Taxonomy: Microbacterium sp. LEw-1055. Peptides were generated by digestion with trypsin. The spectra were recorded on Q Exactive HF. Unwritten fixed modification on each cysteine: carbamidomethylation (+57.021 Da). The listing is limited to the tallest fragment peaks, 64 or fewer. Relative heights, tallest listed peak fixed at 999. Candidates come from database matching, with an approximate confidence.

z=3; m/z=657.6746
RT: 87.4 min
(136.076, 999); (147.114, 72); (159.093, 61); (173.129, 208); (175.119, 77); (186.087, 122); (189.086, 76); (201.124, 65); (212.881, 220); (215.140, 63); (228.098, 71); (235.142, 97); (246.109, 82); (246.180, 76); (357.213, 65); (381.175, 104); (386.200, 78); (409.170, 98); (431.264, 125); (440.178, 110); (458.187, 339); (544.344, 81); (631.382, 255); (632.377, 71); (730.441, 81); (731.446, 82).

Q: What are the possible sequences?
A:
  TSGYLPGTSDVYVSLGQVK, probability 99%

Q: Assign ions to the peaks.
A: 136.076: Y immonium, 458.187: internal-PGTSD, 631.382: y6, 173.129: internal-SL-28, 431.264: y4, 186.087: internal-GQ, 381.175: a4, 409.170: b4, 246.109: b3, 544.344: y5, 730.441: y7, 386.200: internal-SLGQ, 246.180: y2, 189.086: b2, 147.114: y1, 228.098: b3-18, 357.213: y3-17, 201.124: internal-SL

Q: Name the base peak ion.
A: You are looking at Y immonium at m/z 136.076, which corresponds to the immonium ion of tyrosine.

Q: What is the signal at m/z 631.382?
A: What appears at m/z 631.382 is y6, namely the last 6 residues (SLGQVK), charge 1+.

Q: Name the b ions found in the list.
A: b2, b3 and b4.

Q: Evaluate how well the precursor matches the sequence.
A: The computed m/z is 657.6738; the error is therefore +1.2 ppm.